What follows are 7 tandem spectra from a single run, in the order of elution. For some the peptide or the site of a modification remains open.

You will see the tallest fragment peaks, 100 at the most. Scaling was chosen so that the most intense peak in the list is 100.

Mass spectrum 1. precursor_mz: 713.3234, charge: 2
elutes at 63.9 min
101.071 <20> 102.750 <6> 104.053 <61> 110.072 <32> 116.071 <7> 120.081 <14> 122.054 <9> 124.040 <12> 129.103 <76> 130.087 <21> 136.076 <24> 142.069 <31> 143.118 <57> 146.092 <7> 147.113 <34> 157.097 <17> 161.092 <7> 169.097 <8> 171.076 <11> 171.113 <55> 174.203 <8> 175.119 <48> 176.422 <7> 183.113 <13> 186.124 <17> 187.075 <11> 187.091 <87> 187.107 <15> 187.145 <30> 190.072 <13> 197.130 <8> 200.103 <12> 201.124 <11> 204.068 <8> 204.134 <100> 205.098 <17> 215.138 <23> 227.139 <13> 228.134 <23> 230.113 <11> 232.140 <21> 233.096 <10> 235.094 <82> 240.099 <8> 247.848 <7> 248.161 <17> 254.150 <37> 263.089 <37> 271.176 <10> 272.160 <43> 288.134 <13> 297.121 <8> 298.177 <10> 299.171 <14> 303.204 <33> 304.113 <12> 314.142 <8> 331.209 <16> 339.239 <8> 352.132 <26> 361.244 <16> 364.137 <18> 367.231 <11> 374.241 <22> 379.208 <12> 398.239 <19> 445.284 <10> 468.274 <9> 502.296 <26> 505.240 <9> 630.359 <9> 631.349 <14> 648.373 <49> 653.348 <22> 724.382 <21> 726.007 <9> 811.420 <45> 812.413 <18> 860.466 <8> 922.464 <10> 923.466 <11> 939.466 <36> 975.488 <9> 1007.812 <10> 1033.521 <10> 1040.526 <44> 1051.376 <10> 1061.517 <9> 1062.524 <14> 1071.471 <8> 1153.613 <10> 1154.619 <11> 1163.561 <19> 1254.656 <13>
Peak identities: 204.13 = y2, 235.09 = a2, 129.10 = y1-H2O, 104.05 = M immonium, 263.09 = b2, 147.11 = y1, 303.20 = y3, 502.30 = y6, 228.13 = internal-AVG, 374.24 = y4, 130.09 = y1-NH3, 101.07 = Q immonium, 1163.56 = y12, 364.14 = b3, 186.12 = y2-H2O, 187.11 = y2-NH3, 631.35 = y7, 1062.52 = y11, 299.17 = internal-GAAV, 304.11 = internal-TSD, 200.10 = internal-GAA, 445.28 = y5, 975.49 = y10
Assignment: MMTSDTQQ[+0.9840]GAAVGK [tentative, 55%]; MMTSDTQ[+0.9840]QGAAVGK [tentative, 45%]

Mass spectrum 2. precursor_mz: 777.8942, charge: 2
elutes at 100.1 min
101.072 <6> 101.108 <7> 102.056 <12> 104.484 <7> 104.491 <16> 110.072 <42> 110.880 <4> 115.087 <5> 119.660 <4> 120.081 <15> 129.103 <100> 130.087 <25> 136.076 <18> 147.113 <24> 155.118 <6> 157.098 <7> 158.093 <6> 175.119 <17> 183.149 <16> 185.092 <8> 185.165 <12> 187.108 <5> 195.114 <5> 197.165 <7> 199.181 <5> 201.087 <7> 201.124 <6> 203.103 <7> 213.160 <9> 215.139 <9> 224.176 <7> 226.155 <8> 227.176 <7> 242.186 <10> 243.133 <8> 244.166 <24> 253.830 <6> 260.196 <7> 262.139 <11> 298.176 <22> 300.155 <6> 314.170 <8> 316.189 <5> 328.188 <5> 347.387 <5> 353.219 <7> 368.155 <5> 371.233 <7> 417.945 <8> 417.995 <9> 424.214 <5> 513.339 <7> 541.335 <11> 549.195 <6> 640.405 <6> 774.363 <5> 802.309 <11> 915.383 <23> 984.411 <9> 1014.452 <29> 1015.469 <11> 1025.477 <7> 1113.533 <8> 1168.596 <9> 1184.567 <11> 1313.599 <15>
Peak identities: 129.10 = y1-H2O, 1014.45 = y9, 130.09 = y1-NH3, 244.17 = y2, 147.11 = y1, 915.38 = y8, 1313.60 = y12, 102.06 = E immonium, 1184.57 = y11, 541.34 = b5, 802.31 = y7, 242.19 = b2, 226.16 = y2-H2O, 314.17 = internal-LEA, 1113.53 = y10, 371.23 = b3, 513.34 = a5, 224.18 = b2-H2O, 353.22 = b3-H2O, 101.11 = a1, 300.16 = internal-EAV, 640.41 = b6
Assignment: KLEAVVID[-18.0106]DGC[+57.0215]EPK [tentative, 40%]; KLEAVVIDD[-18.0106]GC[+57.0215]EPK [tentative, 40%]; KLEAVVIDDGC[+57.0215]E[-18.0106]PK [speculative, 10%]

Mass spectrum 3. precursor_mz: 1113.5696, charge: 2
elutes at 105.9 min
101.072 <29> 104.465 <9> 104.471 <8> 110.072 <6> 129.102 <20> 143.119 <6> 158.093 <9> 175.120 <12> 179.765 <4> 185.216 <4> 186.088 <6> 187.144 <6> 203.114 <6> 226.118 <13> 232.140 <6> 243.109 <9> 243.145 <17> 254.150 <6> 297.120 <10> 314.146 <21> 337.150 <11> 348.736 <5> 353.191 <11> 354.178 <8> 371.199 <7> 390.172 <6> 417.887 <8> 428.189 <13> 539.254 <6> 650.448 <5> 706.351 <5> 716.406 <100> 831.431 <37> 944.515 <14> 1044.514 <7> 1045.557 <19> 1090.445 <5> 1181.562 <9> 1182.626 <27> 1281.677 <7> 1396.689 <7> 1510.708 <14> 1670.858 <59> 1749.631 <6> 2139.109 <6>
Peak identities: 716.41 = y8, 1670.86 = y16, 831.43 = y9, 101.07 = Q immonium, 1182.63 = y12, 314.15 = b3, 1045.56 = y11, 243.15 = internal-NK, 944.52 = y10, 428.19 = b4, 175.12 = y1, 297.12 = b3-NH3, 243.11 = internal-QN, 1181.56 = b10, 158.09 = a2, 1044.51 = b9, 1281.68 = y13, 110.07 = H immonium, 539.25 = b5-NH3, 232.14 = y2, 186.09 = b2
Assignment: NAQNKPEYVHTLN[+0.9840]GSGLAVGR [firm, 99%]

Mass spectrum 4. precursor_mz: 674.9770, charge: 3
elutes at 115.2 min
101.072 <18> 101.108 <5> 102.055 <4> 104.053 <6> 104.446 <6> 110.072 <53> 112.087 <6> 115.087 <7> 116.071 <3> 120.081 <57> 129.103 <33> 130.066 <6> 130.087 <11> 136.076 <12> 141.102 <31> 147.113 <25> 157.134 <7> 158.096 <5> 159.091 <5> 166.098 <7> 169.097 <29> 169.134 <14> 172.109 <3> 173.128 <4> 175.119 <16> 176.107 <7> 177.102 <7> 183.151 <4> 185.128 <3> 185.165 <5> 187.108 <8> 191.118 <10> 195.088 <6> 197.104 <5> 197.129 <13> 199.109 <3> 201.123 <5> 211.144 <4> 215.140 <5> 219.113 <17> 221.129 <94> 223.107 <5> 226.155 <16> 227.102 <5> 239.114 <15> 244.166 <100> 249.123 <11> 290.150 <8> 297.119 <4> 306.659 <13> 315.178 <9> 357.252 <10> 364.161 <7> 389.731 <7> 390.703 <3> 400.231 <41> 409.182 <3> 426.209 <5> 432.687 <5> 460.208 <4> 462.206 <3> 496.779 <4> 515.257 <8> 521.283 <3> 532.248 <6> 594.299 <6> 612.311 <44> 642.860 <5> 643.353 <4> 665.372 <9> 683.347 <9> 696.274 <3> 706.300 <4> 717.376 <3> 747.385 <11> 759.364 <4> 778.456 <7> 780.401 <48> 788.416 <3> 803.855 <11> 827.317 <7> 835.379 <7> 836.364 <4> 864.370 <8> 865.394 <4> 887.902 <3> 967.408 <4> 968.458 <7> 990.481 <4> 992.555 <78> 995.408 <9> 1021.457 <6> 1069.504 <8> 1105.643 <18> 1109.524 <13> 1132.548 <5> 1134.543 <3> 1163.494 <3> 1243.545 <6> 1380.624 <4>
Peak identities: 221.13 = a2, 120.08 = F immonium, 110.07 = H immonium, 780.40 = y8, 612.31 = y6, 400.23 = y4, 169.10 = y2-H2O, 306.66 = y6++, 803.86 = y15++, 249.12 = b2, 683.35 = y7, 1069.50 = y11, 187.11 = y2, 515.26 = y5, 364.16 = internal-PEH, 968.46 = y10, 532.25 = internal-PAPEH, 104.05 = M immonium, 112.09 = R-NH3 immonium, 594.30 = y6-H2O, 426.21 = internal-PDGR, 1380.62 = y13, 102.06 = E immonium, 706.30 = internal-PAPEHC[+71.0371], 172.11 = y3++, 696.27 = internal-PEHC[+71.0371]TG, 887.90 = y17++, 390.70 = y8++
Assignment: TFPAPEHC[+71.0371]TGMPAPDGRPA [fair, 75%]

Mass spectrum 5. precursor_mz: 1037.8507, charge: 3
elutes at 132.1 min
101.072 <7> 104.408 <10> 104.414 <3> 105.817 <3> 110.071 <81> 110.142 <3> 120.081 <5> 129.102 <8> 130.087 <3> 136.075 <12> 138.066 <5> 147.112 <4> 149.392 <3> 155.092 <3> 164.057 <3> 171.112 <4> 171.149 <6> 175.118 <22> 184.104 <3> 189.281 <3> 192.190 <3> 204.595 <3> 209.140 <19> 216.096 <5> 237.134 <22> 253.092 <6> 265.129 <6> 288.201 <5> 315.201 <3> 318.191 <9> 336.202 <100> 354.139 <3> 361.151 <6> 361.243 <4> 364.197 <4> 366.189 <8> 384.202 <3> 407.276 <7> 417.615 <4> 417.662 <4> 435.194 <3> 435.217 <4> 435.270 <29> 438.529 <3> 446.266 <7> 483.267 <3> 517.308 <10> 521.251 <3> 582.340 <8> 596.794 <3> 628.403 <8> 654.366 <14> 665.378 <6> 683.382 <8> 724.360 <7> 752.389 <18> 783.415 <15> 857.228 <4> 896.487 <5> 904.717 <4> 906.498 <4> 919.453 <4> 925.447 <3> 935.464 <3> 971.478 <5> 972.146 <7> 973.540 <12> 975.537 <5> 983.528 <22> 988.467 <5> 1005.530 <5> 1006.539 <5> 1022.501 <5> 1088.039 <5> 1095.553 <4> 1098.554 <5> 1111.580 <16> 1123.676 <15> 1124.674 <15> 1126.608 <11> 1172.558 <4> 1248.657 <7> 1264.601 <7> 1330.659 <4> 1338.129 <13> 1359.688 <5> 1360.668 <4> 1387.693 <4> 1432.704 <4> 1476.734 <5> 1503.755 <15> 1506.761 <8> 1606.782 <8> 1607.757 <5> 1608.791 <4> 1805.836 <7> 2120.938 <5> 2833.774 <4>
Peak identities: 336.20 = b3, 110.07 = H immonium, 435.27 = b4, 237.13 = internal-VH, 175.12 = y1, 983.53 = y9, 209.14 = internal-VH-CO, 752.39 = y14++, 1111.58 = y10, 1503.76 = y14, 783.42 = y7, 654.37 = y6, 1338.13 = y25++, 517.31 = y5, 318.19 = b3-H2O, 582.34 = b5, 683.38 = b6, 1606.78 = b15, 446.27 = y4, 1264.60 = y24++, 407.28 = a4, 101.07 = Q immonium, 1248.66 = y11, 171.15 = a2, 665.38 = b6-H2O, 253.09 = internal-HD, 120.08 = F immonium, 1022.50 = b9, 1088.04 = y21++, 288.20 = y2, 896.49 = y8, 216.10 = internal-QS, 1387.69 = y26++, 171.11 = internal-IG, 935.46 = b8, 483.27 = y9-H2O++, 354.14 = internal-THD, 384.20 = internal-HVF, 925.45 = y26+++
Assignment: VVHVFTHDSIGLGEDGPTHQSIEHAASLR via the M+2 peak [firm, 99%]

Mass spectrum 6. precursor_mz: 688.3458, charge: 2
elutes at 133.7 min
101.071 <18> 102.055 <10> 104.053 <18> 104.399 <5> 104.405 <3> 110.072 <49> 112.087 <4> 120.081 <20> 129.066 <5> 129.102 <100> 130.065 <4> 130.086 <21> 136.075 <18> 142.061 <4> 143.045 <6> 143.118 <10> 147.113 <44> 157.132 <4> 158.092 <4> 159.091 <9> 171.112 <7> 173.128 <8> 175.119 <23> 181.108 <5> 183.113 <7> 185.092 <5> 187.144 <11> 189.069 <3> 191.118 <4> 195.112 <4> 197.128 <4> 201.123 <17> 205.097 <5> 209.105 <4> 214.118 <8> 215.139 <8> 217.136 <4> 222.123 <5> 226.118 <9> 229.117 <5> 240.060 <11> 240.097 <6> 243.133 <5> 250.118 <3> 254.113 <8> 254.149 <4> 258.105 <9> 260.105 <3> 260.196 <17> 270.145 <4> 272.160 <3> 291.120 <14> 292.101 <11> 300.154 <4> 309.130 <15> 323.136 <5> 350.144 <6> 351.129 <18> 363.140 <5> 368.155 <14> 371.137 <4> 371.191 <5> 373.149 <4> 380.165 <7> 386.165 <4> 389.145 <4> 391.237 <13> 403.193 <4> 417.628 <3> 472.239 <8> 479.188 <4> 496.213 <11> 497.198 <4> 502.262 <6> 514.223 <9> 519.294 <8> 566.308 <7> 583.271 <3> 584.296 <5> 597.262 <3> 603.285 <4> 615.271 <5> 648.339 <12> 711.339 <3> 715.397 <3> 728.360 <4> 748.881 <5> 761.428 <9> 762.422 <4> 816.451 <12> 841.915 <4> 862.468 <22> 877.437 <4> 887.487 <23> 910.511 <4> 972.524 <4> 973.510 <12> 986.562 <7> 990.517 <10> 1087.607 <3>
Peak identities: 129.10 = y1-H2O, 147.11 = y1, 862.47 = y7, 130.09 = y1-NH3, 104.05 = M immonium, 101.07 = Q immonium, 260.20 = y2, 368.16 = b3-H2O, 391.24 = y3, 973.51 = y8-NH3, 648.34 = y5, 240.06 = b2-H2O, 496.21 = b4-H2O, 990.52 = y8, 102.06 = E immonium, 761.43 = y6, 514.22 = b4, 519.29 = y4, 472.24 = internal-QTIE, 143.05 = b1, 371.19 = internal-IEQ, 615.27 = b5, 389.15 = internal-EQM, 972.52 = y8-H2O, 497.20 = b4-NH3, 371.14 = internal-EQM-H2O, 386.17 = b3, 728.36 = b6, 597.26 = b5-H2O
Assignment: [+27.9949]-NDKQTIEQMLK [good, 90%]

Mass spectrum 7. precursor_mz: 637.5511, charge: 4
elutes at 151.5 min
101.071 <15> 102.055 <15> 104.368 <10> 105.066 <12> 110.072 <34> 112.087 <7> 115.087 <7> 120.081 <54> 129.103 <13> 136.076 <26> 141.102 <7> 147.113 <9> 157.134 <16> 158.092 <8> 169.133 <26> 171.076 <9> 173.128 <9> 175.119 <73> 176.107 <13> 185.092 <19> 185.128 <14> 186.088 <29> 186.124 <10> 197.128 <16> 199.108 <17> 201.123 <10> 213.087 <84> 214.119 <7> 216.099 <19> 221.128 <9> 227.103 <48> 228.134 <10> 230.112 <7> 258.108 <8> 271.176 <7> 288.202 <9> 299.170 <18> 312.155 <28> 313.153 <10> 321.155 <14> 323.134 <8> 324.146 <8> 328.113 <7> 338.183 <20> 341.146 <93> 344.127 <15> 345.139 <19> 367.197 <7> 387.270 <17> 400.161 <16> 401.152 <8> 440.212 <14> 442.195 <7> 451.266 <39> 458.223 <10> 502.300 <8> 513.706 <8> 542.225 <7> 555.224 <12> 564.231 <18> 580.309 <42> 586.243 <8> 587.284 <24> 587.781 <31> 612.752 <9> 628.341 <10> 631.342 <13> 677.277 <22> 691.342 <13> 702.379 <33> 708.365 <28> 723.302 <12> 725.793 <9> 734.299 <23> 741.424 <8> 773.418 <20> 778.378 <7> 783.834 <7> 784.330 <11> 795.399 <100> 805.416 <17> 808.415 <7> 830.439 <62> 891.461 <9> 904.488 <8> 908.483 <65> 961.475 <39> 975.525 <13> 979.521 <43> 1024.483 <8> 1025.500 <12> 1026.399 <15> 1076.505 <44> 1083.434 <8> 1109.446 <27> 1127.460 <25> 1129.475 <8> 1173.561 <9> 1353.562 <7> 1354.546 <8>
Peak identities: 795.40 = y6, 341.15 = internal-PEN, 175.12 = y1, 908.48 = y7, 120.08 = F immonium, 227.10 = internal-PE, 979.52 = y8, 580.31 = y4, 451.27 = y3, 110.07 = H immonium, 708.37 = y5, 1109.45 = b9-H2O, 136.08 = Y immonium, 1127.46 = b9, 734.30 = b12++, 677.28 = b11++, 338.18 = y2, 216.10 = internal-SQ, 345.14 = internal-SQE, 564.23 = b9++, 199.11 = internal-TP, 157.13 = internal-AL-CO, 400.16 = b3, 101.07 = Q immonium, 102.06 = E immonium, 1026.40 = b8, 321.16 = y2-NH3, 440.21 = internal-PENV, 185.13 = internal-AL, 691.34 = y5-NH3, 723.30 = b5, 555.22 = b9-H2O++, 784.33 = b13++ isotope, 458.22 = internal-LSQE, 201.12 = internal-LS, 186.12 = internal-NV-CO, 173.13 = internal-LS-CO, 891.46 = y7-NH3, 612.75 = b10++, 725.79 = b12-NH3++, 586.24 = b4, 258.11 = internal-QE, 158.09 = y1-NH3, 324.15 = internal-HW, 513.71 = b8++, 323.13 = internal-PEN-H2O, 214.12 = internal-NV, 783.83 = b13++, 112.09 = R-NH3 immonium, 442.20 = internal-TPEN, 778.38 = y6-NH3, 230.11 = internal-QE-CO
Assignment: FDHWHSTDTPENVALSQEIYR via the M+2 peak [firm, 99%]

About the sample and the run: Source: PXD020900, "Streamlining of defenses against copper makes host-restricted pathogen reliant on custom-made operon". The analysed material came from Bordetella bronchiseptica. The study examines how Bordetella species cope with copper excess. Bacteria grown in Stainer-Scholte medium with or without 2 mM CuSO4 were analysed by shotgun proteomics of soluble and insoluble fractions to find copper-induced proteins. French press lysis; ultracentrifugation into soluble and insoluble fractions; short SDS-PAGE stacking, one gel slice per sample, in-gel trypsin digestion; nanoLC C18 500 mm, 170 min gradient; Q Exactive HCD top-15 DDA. The sample: material: cells; medium: Stainer-Scholte medium. Proteolysis was carried out with trypsin. The instrument was Q Exactive.